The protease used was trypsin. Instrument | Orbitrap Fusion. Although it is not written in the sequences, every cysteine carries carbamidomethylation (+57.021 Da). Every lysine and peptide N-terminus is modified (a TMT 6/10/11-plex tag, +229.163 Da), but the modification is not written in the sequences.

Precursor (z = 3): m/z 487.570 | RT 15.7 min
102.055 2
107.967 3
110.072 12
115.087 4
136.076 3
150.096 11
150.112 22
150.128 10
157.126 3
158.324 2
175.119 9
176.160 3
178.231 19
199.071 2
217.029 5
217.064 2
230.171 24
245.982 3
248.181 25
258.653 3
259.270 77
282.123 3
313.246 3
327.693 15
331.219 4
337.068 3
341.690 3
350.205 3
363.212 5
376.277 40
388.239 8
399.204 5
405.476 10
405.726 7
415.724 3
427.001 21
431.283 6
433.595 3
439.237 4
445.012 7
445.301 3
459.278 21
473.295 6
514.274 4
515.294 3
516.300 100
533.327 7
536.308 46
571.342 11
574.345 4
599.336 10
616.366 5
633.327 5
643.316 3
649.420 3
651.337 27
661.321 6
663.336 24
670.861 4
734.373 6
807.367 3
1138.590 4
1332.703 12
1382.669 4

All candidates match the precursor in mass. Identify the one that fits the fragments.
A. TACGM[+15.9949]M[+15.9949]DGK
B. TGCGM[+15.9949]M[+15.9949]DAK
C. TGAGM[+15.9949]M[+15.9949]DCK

C
Counting the matched b and y ions gives 2 for A, 3 for B and 8 for C.

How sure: 99%
Peak annotations: 516.300 -> b4 | 536.308 -> y2 | 376.277 -> y1 | 651.337 -> y3 | 663.336 -> b5 | 230.171 -> intact tag | 459.278 -> b3 | 599.336 -> b5-CH4SO | 388.239 -> b2 | 734.373 -> y4-CH4SO | 431.283 -> a3 | 633.327 -> y3-H2O | 331.219 -> b1